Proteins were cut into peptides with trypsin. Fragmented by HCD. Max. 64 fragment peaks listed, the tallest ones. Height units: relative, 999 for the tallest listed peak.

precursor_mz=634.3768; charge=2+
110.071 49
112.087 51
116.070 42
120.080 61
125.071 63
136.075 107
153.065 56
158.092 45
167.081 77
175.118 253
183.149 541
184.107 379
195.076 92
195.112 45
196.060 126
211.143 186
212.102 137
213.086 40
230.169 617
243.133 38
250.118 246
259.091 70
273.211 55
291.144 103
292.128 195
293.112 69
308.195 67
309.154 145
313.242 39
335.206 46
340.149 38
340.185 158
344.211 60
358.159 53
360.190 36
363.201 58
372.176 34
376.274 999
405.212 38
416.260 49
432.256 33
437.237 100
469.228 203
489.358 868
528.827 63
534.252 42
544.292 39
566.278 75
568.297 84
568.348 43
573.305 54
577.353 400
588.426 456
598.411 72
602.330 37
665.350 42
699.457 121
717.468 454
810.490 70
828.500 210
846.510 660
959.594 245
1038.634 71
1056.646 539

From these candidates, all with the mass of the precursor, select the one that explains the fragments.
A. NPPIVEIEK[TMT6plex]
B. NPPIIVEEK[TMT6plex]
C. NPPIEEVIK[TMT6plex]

Choice C, NPPIEEVIK[TMT6plex]. Number of matched b and y ions: 8 for A, 8 for B and 11 for C.

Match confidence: near certain
Ion assignments: {"y(1)": 376.27, "y(2)": 489.36, "y(3)": 588.43, "y(4)": 717.47, "y(5)": 846.51, "y(6)": 959.59, "y(7)": 1056.65, "y(7)++": 528.83, "y(8)++": 577.35, "b(2)": 212.10, "b(3)": 309.15, "y(4)-H2O": 699.46, "y(5)-H2O": 828.50, "y(7)-H2O": 1038.63, "y(8)-H2O++": 568.35, "b(2)-NH3": 195.08, "b(3)-H2O": 291.14, "b(3)-NH3": 292.13, "b(4)-NH3": 405.21, "b(5)-NH3": 534.25, "a(2)": 184.11, "int PI-CO": 183.15, "int PP": 195.11, "int PI": 211.14, "int IE": 243.13, "int EE": 259.09, "int PPI": 308.20, "int EEV-H2O": 340.15, "int PIE": 340.19, "int EEV": 358.16, "int IEE": 372.18, "int PPIE": 437.24, "int PIEE": 469.23, "int PPIEE": 566.28, "int PIEEV": 568.30, "int PPIEEV": 665.35, "intact tag": 230.17}